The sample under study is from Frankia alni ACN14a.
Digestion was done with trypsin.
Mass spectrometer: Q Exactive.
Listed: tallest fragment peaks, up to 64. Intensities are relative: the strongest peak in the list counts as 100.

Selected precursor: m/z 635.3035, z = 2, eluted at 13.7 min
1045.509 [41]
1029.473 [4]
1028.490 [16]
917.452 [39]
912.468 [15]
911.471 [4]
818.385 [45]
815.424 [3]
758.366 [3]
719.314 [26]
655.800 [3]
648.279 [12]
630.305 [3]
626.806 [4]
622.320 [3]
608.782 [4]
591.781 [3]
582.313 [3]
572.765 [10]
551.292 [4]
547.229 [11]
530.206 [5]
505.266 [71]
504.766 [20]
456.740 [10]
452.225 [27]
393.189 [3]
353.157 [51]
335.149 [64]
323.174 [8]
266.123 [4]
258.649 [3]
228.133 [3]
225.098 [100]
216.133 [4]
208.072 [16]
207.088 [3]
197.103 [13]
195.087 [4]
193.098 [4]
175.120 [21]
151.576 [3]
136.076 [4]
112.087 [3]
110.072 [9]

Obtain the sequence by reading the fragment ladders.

Precursor record: m/z 635.3035 | charge 2+ | neutral mass 1268.592 Da.

Here is the y series, read from the C-terminus and starting from water plus a proton (19.018):
y1 175.120: +156.102 = R
y2 335.149: +160.029 = C(+57.02)
y4 547.229: +212.080 = possibly D + P (order not shown)
y5 648.279: +101.050 = T
y6 719.314: +71.035 = A
y7 818.385: +99.071 = V
y8 917.452: +99.067 = V
y9 1045.509: +128.057 = Q
Intact peptide (MH+) less the final y ion: 224.09 = possibly H + S (order not shown)

b fragments, read from the N-terminus, starting with one proton (1.007):
b2 225.098: +224.091 = possibly H + S (order not shown)
b3 353.157: +128.059 = Q
b4 452.225: +99.068 = V
b5 551.292: +99.067 = V

Combined: [224.091 Da]QVVAT[212.080 Da]C[+57.0215]R. These steps give only the mass of each gap.

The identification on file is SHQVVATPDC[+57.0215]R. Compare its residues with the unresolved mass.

- SH: calculated 224.091, observed 224.091
- PD: calculated 212.080, observed 212.080
The peptide's calculated mass is 1268.593 Da.

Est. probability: 99%
Marked peaks: 225.10 [b_2] | 335.15 [y_2] | 353.16 [b_3] | 818.39 [y_7] | 1045.51 [y_9] | 917.45 [y_8] | 452.23 [b_4] | 719.31 [y_6] | 175.12 [y_1] | 1028.49 [y_9-NH3] | 197.10 [a_2] | 648.28 [y_5] | 547.23 [y_4] | 110.07 [immonium H] | 530.21 [y_4-NH3] | 551.29 [b_5] | 266.12 [HQ internal] | 112.09 [immonium R-NH3] | 228.13 [QV internal] | 207.09 [b_2-H2O]